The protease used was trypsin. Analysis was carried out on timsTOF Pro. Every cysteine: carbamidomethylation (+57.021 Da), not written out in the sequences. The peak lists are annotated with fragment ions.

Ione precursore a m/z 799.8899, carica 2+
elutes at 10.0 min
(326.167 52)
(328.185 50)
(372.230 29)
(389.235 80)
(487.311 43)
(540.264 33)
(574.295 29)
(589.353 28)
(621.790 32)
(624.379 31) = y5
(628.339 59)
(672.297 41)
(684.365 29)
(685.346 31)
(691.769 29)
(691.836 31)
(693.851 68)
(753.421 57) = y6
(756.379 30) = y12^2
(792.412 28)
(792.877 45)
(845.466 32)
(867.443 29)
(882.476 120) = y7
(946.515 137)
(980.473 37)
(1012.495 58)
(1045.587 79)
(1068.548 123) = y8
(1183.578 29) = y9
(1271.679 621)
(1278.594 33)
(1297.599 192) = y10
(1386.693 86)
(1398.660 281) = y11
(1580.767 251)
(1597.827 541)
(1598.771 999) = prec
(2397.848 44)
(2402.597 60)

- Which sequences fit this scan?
  SLTNDWEEHLQVK
Reliability: 99%